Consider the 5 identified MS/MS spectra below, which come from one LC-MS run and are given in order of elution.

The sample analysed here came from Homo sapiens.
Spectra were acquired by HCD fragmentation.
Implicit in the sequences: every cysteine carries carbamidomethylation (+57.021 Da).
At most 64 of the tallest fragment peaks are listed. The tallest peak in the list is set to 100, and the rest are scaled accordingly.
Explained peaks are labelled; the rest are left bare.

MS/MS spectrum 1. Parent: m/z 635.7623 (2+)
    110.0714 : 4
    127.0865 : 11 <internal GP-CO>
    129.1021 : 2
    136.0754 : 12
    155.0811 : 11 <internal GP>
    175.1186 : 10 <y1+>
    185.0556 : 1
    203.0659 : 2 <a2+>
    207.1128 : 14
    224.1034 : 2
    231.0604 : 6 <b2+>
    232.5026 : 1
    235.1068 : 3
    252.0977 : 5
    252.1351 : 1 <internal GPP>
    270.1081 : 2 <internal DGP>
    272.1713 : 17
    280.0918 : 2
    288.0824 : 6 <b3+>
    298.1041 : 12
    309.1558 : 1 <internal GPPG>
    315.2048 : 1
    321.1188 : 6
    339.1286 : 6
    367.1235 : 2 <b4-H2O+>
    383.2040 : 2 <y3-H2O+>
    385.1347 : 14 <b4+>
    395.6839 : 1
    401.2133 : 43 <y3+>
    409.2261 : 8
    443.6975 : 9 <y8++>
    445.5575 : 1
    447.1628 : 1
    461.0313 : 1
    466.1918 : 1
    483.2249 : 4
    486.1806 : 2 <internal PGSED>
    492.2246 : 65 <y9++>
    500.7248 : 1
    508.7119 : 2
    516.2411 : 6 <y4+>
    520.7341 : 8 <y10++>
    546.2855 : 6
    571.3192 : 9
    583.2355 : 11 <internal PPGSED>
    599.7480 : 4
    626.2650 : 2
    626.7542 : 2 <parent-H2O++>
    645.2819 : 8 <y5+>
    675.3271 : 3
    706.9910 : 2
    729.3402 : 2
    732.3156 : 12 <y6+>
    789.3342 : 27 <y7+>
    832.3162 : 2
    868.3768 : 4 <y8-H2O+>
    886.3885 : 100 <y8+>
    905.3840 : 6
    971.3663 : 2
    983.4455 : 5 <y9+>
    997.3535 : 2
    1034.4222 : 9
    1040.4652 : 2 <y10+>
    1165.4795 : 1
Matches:
1. DDGPPGSEDPER, almost certain, 99%
Formula: C50H75N15O24 | Bond coverage: 9 of 11 | Protein match: Neurexophilin-3 (NXPH3, O95157)

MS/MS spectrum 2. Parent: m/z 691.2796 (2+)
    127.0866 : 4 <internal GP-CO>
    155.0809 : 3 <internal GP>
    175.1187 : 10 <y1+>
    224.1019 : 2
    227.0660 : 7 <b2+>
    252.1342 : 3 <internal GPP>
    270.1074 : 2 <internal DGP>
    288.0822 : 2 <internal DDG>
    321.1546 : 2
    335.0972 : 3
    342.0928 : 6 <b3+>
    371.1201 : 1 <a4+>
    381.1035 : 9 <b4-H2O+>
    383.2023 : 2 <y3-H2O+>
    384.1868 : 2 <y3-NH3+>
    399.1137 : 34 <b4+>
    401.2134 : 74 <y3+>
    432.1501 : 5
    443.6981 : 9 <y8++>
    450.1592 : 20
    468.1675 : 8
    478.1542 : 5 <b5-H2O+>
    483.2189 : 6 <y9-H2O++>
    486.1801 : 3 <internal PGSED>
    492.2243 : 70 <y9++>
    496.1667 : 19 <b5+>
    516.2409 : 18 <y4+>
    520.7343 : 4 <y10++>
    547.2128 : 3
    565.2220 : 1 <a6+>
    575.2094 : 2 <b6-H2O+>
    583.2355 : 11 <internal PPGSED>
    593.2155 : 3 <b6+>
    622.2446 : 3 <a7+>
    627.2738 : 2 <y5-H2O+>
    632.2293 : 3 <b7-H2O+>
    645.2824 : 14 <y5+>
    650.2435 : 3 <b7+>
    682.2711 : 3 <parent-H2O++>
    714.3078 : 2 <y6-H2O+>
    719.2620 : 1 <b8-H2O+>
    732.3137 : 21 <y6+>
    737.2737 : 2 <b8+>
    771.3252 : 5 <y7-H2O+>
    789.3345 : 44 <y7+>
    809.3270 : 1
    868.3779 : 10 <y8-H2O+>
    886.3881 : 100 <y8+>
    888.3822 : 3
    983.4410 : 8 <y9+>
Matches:
1. [Gln->pyro-Glu]-QDDGPPGSEDPER, almost certain, 99%
Formula: C55H80N16O26 | Bond coverage: 10 of 12 | Protein match: Neurexophilin-3 (NXPH3, O95157)

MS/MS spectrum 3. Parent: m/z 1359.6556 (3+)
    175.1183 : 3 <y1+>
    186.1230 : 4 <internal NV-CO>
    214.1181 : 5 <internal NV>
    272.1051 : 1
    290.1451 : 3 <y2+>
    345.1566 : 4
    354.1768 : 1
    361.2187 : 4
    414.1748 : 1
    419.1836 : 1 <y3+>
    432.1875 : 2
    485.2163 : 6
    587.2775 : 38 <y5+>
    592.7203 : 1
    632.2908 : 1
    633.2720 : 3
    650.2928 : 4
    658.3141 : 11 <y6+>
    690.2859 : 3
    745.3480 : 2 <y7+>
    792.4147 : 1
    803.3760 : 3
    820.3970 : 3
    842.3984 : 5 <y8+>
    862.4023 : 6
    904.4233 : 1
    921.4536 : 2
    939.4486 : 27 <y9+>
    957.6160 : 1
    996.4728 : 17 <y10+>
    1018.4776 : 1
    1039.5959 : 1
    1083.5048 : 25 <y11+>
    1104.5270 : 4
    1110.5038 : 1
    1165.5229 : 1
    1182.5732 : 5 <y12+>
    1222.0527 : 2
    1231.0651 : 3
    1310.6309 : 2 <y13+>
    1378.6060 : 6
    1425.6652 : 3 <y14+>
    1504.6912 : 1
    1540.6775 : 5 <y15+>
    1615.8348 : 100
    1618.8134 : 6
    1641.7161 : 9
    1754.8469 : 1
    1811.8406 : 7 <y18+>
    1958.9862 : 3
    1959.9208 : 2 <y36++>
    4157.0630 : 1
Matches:
1. SAFDPLKNQDEINKNVM[Oxidation]SAFGLTDDQVSGPPSAPAEDR, highly likely, 90%
Formula: C173H270N48O64S | Bond coverage: 16 of 37 | Protein match: Protein TFG (TFG, Q92734)

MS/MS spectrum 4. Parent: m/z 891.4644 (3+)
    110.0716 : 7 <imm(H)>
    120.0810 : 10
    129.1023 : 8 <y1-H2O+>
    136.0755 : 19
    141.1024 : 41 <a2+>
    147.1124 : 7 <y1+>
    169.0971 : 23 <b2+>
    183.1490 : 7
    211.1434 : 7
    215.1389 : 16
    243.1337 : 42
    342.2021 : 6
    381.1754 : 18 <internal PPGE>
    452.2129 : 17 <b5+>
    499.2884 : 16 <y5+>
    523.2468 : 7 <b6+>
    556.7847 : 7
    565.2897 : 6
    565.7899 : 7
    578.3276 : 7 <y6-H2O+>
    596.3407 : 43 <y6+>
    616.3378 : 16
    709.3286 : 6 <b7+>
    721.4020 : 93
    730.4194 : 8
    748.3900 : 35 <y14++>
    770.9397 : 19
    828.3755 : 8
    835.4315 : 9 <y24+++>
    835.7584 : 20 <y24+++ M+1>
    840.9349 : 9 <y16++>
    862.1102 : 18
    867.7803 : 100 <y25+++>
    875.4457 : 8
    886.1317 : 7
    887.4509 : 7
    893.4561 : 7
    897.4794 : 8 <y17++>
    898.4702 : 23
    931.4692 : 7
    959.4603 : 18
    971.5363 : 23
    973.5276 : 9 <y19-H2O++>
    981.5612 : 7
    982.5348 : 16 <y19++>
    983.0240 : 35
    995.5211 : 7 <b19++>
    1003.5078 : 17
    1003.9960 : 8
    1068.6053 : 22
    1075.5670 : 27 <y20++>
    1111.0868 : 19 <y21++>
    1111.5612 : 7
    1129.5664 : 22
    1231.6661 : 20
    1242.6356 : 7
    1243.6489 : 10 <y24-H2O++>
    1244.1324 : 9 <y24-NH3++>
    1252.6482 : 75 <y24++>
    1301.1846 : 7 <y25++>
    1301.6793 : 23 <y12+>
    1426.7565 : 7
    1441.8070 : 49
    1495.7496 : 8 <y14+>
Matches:
1. APPGEAWGILGQPPNRPNHSPPPSAK, almost certain, 99%
Formula: C120H182N36O34 | Bond coverage: 13 of 25 | Protein match: Neurexophilin-3 (NXPH3, O95157)

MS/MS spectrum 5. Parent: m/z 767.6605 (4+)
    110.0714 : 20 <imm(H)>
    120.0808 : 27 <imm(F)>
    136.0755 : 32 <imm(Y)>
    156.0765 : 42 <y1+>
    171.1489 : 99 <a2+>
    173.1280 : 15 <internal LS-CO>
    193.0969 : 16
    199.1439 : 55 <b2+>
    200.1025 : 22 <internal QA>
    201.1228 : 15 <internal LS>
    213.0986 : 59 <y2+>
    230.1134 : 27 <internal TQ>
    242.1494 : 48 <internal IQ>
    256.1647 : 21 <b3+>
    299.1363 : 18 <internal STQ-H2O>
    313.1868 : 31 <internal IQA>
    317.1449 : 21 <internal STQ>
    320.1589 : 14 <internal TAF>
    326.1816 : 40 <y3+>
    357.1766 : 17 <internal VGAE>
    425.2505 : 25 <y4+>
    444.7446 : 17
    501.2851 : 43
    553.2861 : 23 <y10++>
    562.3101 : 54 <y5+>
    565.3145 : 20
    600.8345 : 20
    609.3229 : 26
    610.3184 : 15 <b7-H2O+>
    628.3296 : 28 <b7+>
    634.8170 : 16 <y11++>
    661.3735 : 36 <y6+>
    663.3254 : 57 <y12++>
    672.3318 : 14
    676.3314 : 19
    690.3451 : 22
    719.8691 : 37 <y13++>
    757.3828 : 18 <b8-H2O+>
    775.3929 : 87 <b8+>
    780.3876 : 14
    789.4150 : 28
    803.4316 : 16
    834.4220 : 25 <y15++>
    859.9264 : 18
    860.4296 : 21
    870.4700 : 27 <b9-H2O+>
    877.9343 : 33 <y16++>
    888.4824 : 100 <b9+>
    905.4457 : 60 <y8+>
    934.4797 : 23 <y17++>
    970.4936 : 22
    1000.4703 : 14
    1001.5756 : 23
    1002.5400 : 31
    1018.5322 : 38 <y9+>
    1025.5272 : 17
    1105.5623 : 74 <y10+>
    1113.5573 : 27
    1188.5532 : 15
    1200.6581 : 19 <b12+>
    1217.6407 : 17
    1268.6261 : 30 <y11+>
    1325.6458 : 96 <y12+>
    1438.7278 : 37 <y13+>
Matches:
1. VVGAETAFLIQALSTQLGYSLEDVHVIGH, almost certain, 99%
Formula: C139H219N35O43 | Bond coverage: 20 of 28 | Protein match: Pancreatic lipase-related protein 2 (PNLIPRP2, P54317)